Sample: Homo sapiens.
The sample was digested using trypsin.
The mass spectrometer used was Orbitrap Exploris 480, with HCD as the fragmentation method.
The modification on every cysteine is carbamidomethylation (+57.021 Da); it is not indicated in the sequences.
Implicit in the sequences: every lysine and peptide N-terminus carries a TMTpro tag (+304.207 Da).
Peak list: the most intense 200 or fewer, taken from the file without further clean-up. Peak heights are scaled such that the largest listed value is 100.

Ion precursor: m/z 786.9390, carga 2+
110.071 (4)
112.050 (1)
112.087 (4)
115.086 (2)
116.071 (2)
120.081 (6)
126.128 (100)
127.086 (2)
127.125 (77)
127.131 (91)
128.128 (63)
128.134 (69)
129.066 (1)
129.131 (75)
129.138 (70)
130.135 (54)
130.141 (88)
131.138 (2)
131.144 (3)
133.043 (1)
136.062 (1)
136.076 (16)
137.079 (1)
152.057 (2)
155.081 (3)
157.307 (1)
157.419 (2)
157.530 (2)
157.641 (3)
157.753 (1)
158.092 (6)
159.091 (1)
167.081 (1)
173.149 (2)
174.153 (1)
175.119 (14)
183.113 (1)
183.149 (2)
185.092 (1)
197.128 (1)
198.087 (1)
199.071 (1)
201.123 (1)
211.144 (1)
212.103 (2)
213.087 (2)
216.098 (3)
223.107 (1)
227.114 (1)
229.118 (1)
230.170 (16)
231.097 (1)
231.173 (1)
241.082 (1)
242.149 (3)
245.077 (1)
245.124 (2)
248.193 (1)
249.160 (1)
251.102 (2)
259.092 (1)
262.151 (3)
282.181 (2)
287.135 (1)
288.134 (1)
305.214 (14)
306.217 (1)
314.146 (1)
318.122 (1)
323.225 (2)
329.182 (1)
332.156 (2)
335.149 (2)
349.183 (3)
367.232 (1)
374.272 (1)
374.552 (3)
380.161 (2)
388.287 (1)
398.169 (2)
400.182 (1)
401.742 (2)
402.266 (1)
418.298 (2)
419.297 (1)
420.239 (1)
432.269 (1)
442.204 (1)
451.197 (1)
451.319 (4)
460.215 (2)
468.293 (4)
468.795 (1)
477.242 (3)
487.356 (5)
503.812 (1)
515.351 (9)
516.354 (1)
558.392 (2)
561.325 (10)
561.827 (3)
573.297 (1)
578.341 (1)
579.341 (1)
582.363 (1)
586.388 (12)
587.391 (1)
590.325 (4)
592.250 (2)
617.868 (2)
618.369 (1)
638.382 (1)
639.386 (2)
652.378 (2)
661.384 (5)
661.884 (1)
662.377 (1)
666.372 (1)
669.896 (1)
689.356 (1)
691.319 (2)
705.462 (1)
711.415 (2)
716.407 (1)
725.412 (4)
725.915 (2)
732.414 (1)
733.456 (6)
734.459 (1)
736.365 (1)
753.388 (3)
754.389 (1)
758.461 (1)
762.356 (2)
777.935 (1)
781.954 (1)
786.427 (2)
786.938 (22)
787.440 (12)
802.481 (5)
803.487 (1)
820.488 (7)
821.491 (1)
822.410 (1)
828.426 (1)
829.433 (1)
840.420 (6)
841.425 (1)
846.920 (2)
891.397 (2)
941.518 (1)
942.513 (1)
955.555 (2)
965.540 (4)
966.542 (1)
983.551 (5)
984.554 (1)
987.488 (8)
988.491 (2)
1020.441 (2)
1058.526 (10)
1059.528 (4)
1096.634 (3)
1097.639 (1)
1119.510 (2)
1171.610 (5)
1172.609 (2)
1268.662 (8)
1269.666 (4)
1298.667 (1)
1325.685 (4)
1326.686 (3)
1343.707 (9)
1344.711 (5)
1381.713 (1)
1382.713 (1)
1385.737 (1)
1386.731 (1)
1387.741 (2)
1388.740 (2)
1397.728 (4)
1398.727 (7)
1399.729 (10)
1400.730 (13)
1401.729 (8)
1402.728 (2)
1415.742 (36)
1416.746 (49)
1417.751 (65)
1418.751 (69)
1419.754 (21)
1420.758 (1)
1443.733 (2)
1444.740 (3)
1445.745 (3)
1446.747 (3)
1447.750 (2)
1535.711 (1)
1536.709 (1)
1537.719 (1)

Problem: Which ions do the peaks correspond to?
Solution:
y1 +R: 175.119
y2 +S: 262.151
y3 +S: 349.183
y4 +Q: 477.242
y5 +L: 590.325
y6 +Y: 753.388
y7 +S: 840.420
y8 +F: 987.488
y9 +A: 1058.526
y10 +L: 1171.610
b1 +P: 402.266
b2 +L: 515.351
b3 +A: 586.388
b4 +F: 733.456
b5 +S: 820.488
b6 +Y: 983.551
b7 +L: 1096.634
y1-NH3: 158.092
y2-NH3: 245.124
y3-NH3: 332.156
y4-NH3: 460.215
y5-NH3: 573.297
y6-NH3: 736.365
y7-H2O: 822.410
b5-H2O: 802.481
b6-H2O: 965.540
a1: 374.272
a2: 487.356
a3: 558.392
a4: 705.462
a6: 955.555
p-H2O^2: 777.935
p^2: 786.938
int LQS: 329.182
int FSY-H2O: 380.161
int FSY: 398.169
imm R-NH3: 112.087
imm F: 120.081
imm Y: 136.076
tag ion: 305.214
reporter ion: 126.128
reporter ion: 127.125
reporter ion: 127.131
reporter ion: 128.128
reporter ion: 128.134
reporter ion: 129.131
reporter ion: 129.138
reporter ion: 130.135
reporter ion: 130.141
reporter ion: 131.138
reporter ion: 131.144
imm Y M+1: 137.079
tag ion M+1: 306.217
b2 M+1: 516.354
b3 M+1: 587.391
b4 M+1: 734.459
y6 M+1: 754.389
p^2 M+1: 787.440
b5-H2O M+1: 803.487
b5 M+1: 821.491
y7 M+1: 841.425
b6-H2O M+1: 966.542
b6 M+1: 984.554
y8 M+1: 988.491
y9 M+1: 1059.528
b7 M+1: 1097.639
y10 M+1: 1172.609

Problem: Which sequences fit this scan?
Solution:
  PLAFSYLQSSR, secure

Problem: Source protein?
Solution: Isoform 6 of PDZ and LIM domain protein 5 (PDLIM5, Q96HC4-6), residues 314 to 324.

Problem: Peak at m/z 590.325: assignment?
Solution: The peak at m/z 590.325 is y5: the last 5 residues (LQSSR), charge 1+.

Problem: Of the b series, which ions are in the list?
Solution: b1, b2, b3, b4, b5, b6 and b7.

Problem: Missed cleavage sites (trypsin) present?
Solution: Missed sites: 0.